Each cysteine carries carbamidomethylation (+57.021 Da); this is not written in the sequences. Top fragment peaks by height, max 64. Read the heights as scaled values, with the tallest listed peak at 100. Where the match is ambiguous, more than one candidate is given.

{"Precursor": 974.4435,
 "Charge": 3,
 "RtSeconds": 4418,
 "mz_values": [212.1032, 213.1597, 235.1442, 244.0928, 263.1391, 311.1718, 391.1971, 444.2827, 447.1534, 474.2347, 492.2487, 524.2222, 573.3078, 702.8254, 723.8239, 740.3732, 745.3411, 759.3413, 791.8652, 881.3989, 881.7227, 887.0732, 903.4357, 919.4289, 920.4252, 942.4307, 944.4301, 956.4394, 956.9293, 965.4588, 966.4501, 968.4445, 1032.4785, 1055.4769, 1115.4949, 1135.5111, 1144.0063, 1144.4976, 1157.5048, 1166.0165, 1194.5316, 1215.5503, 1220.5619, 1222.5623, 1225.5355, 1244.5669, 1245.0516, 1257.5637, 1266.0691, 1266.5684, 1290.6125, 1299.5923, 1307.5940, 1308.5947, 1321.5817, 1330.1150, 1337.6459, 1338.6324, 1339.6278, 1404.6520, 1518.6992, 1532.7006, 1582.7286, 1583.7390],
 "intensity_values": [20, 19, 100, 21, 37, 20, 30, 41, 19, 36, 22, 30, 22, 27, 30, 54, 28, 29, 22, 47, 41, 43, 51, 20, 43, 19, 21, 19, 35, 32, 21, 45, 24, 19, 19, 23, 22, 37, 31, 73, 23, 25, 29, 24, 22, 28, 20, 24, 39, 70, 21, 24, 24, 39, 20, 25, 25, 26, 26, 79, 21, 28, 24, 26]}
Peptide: YVQTVTTTDGVSVGAPSSTEYPFSYAR + a calcium ion in place of two protons (+37.947 Da) (site open) (confidence 0.40)
Neutral mass: 2920.309 Da
Assignments:
mz,ion
740.3732,y(6)
903.4357,y(7)
1032.4785,y(8)
1220.5619,y(10)
1307.5940,y(11)
1404.6520,y(12)
702.8254,y(12)^2
1532.7006,y(14)
1115.4949,y(21)^2
1166.0165,y(22)^2
1215.5503,y(23)^2
1266.0691,y(24)^2
1330.1150,y(25)^2
887.0732,y(25)^3
263.1391,b(2)
391.1971,b(3)
492.2487,b(4)
1157.5048,y(22)-NH3^2
1257.5637,y(24)-NH3^2
1321.5817,y(25)-NH3^2
474.2347,b(4)-H2O
573.3078,b(5)-H2O
235.1442,a(2)
968.4445,prec-H2O^3
1266.5684,y(24)^2 isotope

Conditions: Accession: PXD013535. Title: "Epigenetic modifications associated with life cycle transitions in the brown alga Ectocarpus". Species of origin: Ectocarpus siliculosus. The sample was digested using trypsin. MS2 spectra: HCD, acquired on Q Exactive HF-X.